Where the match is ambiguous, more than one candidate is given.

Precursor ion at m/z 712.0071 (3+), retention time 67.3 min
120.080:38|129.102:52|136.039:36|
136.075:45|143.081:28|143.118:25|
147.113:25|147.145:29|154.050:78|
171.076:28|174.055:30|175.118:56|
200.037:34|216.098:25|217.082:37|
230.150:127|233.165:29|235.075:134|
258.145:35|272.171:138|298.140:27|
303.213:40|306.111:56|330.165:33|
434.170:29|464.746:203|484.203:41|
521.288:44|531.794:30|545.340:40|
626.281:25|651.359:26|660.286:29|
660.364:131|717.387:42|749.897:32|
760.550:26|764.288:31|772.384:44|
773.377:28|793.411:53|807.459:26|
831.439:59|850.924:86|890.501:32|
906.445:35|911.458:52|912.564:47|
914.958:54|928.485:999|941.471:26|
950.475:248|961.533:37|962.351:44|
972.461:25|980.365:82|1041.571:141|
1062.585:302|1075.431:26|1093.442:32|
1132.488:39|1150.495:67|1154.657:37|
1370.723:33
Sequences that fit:
- SM(ox)AQDSGASELLPNGDLEKR [99%]
Precursor mass error: -0.6 ppm
Intensity explained: 69%
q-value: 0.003
Taxon: Homo sapiens
Residues whose order the peaks leave open: S1-M2, G7-A8, S9-E10, L17-E18
Marked peaks:
120.080:38 ?|129.102:52 ?|136.039:36 ?|
136.075:45 ?|143.081:28 ?|143.118:25 ?|
147.113:25 ?|147.145:29 ?|154.050:78 ?|
171.076:28 b2-CH4SO|174.055:30 ?|175.118:56 y1|
200.037:34 ?|216.098:25 internal SGA|217.082:37 internal SE|
230.150:127 internal EK-CO|233.165:29 ?|235.075:134 b2|
258.145:35 internal EK|272.171:138 ?|298.140:27 ?|
303.213:40 y2|306.111:56 b3|330.165:33 internal SEL|
434.170:29 b4|464.746:203 y8^2|484.203:41 ?|
521.288:44 y9^2|531.794:30 ?|545.340:40 y4|
626.281:25 internal PNGDLE|651.359:26 ?|660.286:29 ?|
660.364:131 y5|717.387:42 y6|749.897:32 y14^2|
760.550:26 ?|764.288:31 b8|772.384:44 ?|
773.377:28 ?|793.411:53 y15^2|807.459:26 ?|
831.439:59 y7|850.924:86 y16^2|890.501:32 ?|
906.445:35 y17-NH3^2|911.458:52 y8-NH3|912.564:47 ?|
914.958:54 y17^2|928.485:999 y8|941.471:26 y18-H2O^2|
950.475:248 y18^2|961.533:37 ?|962.351:44 b10-H2O|
972.461:25 ?|980.365:82 b10|1041.571:141 y9|
1062.585:302 ?|1075.431:26 b11-H2O|1093.442:32 b11|
1132.488:39 ?|1150.495:67 ?|1154.657:37 y10|
1370.723:33 y12

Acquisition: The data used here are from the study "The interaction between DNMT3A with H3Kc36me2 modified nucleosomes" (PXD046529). The origin of the sample is Homo sapiens. Conditions of this sample: material: recombinant DNMT3A1 (1-427) in complex with H3Kc36me2 nucleosomes; treatment: EDC/sulfo-NHS cross-linking; extract: gel bands above DNMT3A1 1-427, tryptic digest. Digestion of the proteins employed trypsin. Spectra were acquired on Orbitrap Fusion Lumos.